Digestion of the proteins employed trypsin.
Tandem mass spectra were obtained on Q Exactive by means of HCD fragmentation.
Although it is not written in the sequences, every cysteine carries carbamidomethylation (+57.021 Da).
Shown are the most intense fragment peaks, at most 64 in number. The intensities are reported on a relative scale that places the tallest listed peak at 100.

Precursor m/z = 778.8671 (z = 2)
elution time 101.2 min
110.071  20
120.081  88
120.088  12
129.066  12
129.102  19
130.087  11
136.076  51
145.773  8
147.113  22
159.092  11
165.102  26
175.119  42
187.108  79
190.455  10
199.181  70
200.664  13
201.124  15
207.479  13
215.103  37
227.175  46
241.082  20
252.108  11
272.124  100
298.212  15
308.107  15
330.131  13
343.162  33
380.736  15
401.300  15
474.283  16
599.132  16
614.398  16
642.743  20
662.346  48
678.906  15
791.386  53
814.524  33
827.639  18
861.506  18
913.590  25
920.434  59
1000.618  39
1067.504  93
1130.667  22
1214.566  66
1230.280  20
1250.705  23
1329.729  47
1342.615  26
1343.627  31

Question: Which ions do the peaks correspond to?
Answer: y1 at 175.119 | y3 at 474.283 | y5 at 662.346 | y6 at 791.386 | y7 at 920.434 | y8 at 1067.504 | y9 at 1214.566 | y11 at 1342.615 | b2 at 215.103 | b3 at 272.124 | b4 at 343.162 | a2 at 187.108 | internal-GA at 129.066 | immonium F at 120.081 | immonium W at 159.092 | y11 M+1 at 1343.627

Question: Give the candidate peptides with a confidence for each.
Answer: DVGAFFEEGMWLR
Chance of being right: 99%
Further peaks fit a co-eluting peptide: LIAEESVSLLAAALR [z=2] - b2 at 227.175 | b3 at 298.212 | y6 at 614.398 | y9 at 913.590 | y10 at 1000.618